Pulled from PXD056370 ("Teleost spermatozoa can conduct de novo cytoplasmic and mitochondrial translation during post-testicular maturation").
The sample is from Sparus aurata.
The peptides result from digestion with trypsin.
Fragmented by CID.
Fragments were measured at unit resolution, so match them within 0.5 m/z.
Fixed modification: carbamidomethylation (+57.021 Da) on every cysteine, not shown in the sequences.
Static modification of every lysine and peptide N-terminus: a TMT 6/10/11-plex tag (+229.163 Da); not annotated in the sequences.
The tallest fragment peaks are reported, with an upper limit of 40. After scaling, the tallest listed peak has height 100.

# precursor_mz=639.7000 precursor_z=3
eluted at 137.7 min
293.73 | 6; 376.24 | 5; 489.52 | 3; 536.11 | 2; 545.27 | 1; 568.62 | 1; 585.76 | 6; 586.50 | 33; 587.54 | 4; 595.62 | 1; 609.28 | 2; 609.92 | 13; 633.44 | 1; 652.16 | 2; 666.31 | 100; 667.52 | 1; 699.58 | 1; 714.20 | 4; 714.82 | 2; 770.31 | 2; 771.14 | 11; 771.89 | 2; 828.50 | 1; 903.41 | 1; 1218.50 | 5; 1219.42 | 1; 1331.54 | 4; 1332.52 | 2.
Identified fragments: {"y3²⁺": 293.73, "y1": 376.24, "y2": 489.52, "b8-H2O²⁺": 536.11, "y3": 586.50, "y3 iso1": 587.54, "b9²⁺": 609.92, "b10²⁺": 666.31, "b11²⁺": 714.82, "b12²⁺": 771.14, "y5": 828.50, "b6": 903.41, "b9": 1218.50, "b9 iso1": 1219.42, "b10": 1331.54, "b10 iso1": 1332.52}
Match: MGGELWSVEIPLK - 0.99
Molecular formula: C83[13C]8H147N17[15N]2O23S
Bonds covered: 6 of 12
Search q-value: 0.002
Protein match: Piwi-like RNA-mediated gene silencing 1 (PIWIL1, A0A671U9G1)
Position in protein: 606-618
Species: Sparus aurata
Residues the ladder does not order: M1-W6, S7-V8